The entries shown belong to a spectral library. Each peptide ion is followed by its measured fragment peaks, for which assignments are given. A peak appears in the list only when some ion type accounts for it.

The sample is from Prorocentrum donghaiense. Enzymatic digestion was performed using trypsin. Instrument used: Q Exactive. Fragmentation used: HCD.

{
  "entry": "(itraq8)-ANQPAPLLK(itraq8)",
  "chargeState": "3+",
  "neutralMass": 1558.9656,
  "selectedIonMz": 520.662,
  "mass": [101.071,305.210,376.247,387.771,451.315,462.295,490.289,564.399,590.352,601.320,618.346,677.483,758.439,769.415,774.534,786.436],
  "rel_int": [26,32,53,6,73,8,72,41,13,11,100,10,4,3,40,9],
  "label": ["immonium Q","cleaved tag","b1","y4++","y1","a2","b2","y2","a3","b3-NH3","b3","y3","a5","b5-NH3","y4","b5"]
}
Assignment confidence: 0.99

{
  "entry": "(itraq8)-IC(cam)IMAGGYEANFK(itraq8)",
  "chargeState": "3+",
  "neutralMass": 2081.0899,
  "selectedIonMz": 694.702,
  "mass": [101.071,102.055,104.053,129.066,133.043,136.075,183.076,186.086,193.097,201.086,221.092,265.118,278.113,293.113,305.209,390.299,407.153,418.293,451.314,578.323,598.383,663.410,691.406,712.424,766.436,783.464,822.447,893.478,912.500,950.505,1007.526,1170.597],
  "rel_int": [5,8,20,3,7,100,2,6,10,2,4,3,3,9,17,3,2,33,56,29,18,6,36,12,3,10,17,11,4,7,26,5],
  "label": ["internal-AG-CO","immonium E","immonium M","internal-AG","immonium C(cam)","immonium Y","internal-EA-H2O","internal-AN","internal-GY-CO","internal-EA","internal-GY","internal-YE-CO","internal-GGY","internal-YE","cleaved tag","a1","internal-GGYE","b1","y1","b2","y2","a3","b3","y3","y4-NH3","y4","b4","b5","y5","b6","b7","b8"]
}
Assignment confidence: 0.99

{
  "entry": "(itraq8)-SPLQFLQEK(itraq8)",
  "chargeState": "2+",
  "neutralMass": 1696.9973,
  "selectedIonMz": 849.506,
  "mass": [101.071,102.056,364.247,392.241,451.315,580.356,602.386,691.389,708.416,730.439,821.503,877.507,968.565,990.603,1096.627,1306.762],
  "rel_int": [13,4,5,73,100,11,4,4,15,18,13,15,4,4,7,14],
  "label": ["immonium Q","immonium E","a1","b1","y1","y2","b3","y3-NH3","y3","b4","y4","b5","y5","b6","y6","y8"]
}
Assignment confidence: 0.99